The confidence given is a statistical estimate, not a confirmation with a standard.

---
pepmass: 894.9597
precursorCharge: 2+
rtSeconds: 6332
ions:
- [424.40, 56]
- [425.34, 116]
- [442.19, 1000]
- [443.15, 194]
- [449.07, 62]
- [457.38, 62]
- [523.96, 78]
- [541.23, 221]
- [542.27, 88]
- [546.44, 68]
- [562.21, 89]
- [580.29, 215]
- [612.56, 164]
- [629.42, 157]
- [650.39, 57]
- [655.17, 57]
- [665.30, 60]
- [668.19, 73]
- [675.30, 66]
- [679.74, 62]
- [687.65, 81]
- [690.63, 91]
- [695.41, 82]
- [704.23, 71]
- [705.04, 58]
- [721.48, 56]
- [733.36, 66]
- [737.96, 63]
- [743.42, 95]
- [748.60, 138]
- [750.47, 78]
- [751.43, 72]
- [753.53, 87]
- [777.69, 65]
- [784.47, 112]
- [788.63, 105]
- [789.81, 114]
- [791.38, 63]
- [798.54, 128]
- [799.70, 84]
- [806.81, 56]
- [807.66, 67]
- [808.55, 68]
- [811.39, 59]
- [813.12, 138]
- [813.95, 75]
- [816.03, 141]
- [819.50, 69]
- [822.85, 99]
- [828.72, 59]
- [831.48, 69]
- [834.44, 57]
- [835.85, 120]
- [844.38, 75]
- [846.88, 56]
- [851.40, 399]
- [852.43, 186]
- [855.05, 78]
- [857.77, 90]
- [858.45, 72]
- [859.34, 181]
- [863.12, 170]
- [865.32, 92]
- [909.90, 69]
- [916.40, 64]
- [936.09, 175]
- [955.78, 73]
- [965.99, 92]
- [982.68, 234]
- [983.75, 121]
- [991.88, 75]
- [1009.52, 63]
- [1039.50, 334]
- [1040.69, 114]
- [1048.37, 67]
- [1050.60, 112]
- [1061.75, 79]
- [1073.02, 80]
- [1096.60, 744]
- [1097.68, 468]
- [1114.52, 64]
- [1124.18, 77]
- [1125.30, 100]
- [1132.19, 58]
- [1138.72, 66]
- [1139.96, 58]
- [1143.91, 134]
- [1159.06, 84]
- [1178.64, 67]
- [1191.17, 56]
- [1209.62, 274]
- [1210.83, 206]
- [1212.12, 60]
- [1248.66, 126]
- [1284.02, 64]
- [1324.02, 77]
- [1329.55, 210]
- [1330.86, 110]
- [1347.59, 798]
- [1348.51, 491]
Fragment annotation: 442.19 -> y4; 541.23 -> y5; 612.56 -> y6; 798.54 -> y7; 982.68 -> y9; 1039.50 -> y10; 1096.60 -> y11; 1209.62 -> y12; 580.29 -> b5; 750.47 -> b7; 1248.66 -> b12; 1347.59 -> b13; 449.07 -> b4-H2O; 562.21 -> b5-H2O; 675.30 -> b6-H2O; 1329.55 -> b13-H2O; 665.30 -> a6; 443.15 -> y4 M+1; 542.27 -> y5 M+1; 799.70 -> y7 M+1; 983.75 -> y9 M+1; 1040.69 -> y10 M+1; 1097.68 -> y11 M+1; 1348.51 -> b13 M+1
Peptide: DGM[Oxidation]FLLGGPSWAVPLGR
Confidence in the match: 99%
Next best: none
PTMs: oxidation on M3; Calculated monoisotopic mass: 1787.9029 Da; Error: +1.1 ppm; Intensity explained: 48%; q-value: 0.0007; Protein: Peroxidase (CFC21_104957, A0A9R1MBS5)

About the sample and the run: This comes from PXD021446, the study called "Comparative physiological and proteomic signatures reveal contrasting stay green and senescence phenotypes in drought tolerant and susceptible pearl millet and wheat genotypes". Organisms in this study: Triticum aestivum and [Pennisetum] glaucum subsp. monodii. Sample conditions: extract: total protein, SDS-PAGE pre-fractionated, in-gel tryptic digest. Proteolytic enzyme: trypsin. The peptide ions were fragmented by CID; the mass spectrometer was LTQ Orbitrap Elite. Fragment tolerance: 0.5 m/z.